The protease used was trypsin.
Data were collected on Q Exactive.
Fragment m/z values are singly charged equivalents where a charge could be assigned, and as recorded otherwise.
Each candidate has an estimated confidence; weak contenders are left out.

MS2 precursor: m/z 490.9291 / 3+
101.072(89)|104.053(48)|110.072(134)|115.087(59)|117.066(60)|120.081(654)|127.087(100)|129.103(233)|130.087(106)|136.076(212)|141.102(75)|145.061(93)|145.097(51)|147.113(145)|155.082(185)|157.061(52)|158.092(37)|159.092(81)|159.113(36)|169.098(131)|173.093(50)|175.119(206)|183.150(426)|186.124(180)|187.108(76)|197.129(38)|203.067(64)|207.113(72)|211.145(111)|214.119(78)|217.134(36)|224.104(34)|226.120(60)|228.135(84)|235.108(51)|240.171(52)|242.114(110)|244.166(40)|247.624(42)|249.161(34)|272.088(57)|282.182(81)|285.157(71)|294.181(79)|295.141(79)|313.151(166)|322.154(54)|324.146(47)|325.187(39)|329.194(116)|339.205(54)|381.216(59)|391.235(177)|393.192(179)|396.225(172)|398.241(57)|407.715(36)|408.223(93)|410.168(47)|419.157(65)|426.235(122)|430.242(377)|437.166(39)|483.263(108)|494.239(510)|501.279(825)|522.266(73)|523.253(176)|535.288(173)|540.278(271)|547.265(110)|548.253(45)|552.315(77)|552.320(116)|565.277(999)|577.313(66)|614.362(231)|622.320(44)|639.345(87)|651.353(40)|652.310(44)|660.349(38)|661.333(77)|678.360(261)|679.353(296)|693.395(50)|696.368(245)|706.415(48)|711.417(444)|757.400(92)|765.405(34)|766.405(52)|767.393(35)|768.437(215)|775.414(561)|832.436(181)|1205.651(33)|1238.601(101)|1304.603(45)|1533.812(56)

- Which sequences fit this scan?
  SGPALNVGPIATAM[+15.9949]R [confident, 99%]

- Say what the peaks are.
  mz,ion
104.05,Imm-M
117.07,a2+
127.09,internal GP-CO
141.10,internal PA-CO
145.06,b2+
145.10,internal AT-CO
155.08,internal GP
158.09,y1-NH3+
169.10,internal PA
173.09,internal AT
175.12,y1+
183.15,internal PI-CO
211.15,internal PI
214.12,a3+
224.10,b3-H2O+
226.12,internal GPA
228.14,internal LN
242.11,b3+
247.62,y4++
282.18,internal PAL
285.16,a4+
295.14,b4-H2O+
313.15,b4+
322.15,y2+
329.19,y3-CH4SO+
339.21,internal GPAL
393.19,y3+
396.23,internal PALN
398.24,a5+
407.72,y8-H2O++
408.22,b5-H2O+
426.24,b5+
430.24,y4-CH4SO+
494.24,y4+
501.28,y5-CH4SO+
522.27,b6-H2O+
523.25,b6-NH3+
540.28,b6+
547.27,y5-H2O+
548.25,y5-NH3+
552.32,internal PALNVG
565.28,y5+
614.36,y6-CH4SO+
622.32,b7-NH3+
639.35,b7+
660.35,y6-H2O+
661.33,y6-NH3+
678.36,y6+
696.37,b8+
711.42,y7-CH4SO+
757.40,y7-H2O+
768.44,y8-CH4SO+
775.41,y7+
832.44,y8+

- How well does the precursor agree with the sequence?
  The calculated m/z is 490.9293, so the error is -0.4 ppm.